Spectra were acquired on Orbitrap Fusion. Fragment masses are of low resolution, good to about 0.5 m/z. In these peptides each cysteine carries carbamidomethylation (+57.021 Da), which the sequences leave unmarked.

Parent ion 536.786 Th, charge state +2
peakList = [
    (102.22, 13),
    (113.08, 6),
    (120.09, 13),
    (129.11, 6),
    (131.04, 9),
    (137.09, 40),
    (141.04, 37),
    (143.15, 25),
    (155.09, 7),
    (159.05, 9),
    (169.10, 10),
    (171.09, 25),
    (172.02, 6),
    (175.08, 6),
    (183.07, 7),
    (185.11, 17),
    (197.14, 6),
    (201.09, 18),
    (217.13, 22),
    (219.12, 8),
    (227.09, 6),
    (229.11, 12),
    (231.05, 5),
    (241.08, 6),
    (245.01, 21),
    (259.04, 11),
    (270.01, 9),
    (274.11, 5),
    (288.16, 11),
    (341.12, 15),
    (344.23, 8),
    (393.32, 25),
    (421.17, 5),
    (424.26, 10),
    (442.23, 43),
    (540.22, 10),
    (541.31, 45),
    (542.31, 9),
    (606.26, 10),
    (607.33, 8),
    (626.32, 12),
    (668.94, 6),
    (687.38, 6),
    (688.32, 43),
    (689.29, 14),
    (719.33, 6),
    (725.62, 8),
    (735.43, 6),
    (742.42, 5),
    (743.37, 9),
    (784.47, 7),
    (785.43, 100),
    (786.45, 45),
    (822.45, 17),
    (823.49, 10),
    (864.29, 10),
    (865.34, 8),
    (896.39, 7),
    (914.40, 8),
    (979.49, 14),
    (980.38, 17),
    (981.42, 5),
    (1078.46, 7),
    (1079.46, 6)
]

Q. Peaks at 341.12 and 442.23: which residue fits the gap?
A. Subtraction gives 101.11, which matches the residue mass of threonine (T) (101.05).

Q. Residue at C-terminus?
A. Arginine [R].

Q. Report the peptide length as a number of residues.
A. The peptide has 10 residues.

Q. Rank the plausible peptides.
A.
- GTEPFVTGVR[Label:13C(6)15N(4)] - firm

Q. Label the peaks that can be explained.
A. [(120.09, "imm(F)"), (131.04, "a2"), (141.04, "b2-H2O"), (159.05, "b2"), (185.11, "y1"), (270.01, "b3-H2O"), (288.16, "b3"), (341.12, "y3"), (393.32, "y7++"), (424.26, "y4-H2O"), (442.23, "y4"), (541.31, "y5"), (542.31, "y5 iso1"), (688.32, "y6"), (689.29, "y6 iso1"), (785.43, "y7"), (786.45, "y7 iso1"), (896.39, "y8-H2O"), (914.40, "y8")]

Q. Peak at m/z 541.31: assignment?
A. m/z 541.31 represents y5, namely the last 5 residues (VTGVR), charge 1+.

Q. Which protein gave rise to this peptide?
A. Protein transport protein Sec24C (SEC24C, P53992), residues 341 to 350.

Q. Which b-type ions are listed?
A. b2 and b3.

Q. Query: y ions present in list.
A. y1, y3, y4, y5, y6, y7 and y8.